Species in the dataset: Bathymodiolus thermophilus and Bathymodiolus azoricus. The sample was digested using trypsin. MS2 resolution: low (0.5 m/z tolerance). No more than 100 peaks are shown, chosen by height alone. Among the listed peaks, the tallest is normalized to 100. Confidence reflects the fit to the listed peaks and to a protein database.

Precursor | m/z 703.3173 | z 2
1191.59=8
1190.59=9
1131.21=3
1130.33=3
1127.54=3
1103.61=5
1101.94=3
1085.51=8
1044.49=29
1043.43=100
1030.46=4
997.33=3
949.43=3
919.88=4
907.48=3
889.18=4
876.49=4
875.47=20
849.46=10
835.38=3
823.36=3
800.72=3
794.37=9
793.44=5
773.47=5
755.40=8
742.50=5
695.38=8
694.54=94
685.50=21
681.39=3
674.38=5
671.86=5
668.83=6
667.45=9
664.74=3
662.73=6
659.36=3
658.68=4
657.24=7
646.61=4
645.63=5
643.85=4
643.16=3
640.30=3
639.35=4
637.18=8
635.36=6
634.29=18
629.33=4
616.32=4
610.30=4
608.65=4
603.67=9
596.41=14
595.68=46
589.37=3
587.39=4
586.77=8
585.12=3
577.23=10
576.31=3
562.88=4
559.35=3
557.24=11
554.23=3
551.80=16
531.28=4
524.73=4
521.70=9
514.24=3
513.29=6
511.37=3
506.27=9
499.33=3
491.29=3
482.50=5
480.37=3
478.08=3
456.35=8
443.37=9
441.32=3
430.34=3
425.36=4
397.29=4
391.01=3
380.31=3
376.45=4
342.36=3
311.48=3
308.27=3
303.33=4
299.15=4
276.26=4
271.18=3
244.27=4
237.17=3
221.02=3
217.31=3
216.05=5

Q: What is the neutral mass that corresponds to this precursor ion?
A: From (m/z − 1.00728) × 2 we get 1404.620 Da.

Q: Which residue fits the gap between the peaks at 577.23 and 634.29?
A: The gap amounts to 57.06; the matching residue is glycine (G) at residue mass 57.02.

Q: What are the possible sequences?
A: NTM[Oxidation]PAGIAGADDEK
Confidence: 99%

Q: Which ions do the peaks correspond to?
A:
y(11): 1043.43
precursor-H2O++: 694.54
y(12)++: 595.68
y(11) isotope: 1044.49
y(9): 875.47
y(6): 634.29
y(5): 577.23
y(12): 1190.59
y(4): 506.27
y(12) isotope: 1191.59
b(8)-NH3: 755.40
y(6) isotope: 635.36
b(5)-H2O: 513.29
b(2): 216.05
y(6)-H2O: 616.32
y(2): 276.26
b(5): 531.28
y(9) isotope: 876.49

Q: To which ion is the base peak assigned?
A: The ion at m/z 1043.43 is y(11), corresponding to the last 11 residues (PAGIAGADDEK), charge 1+.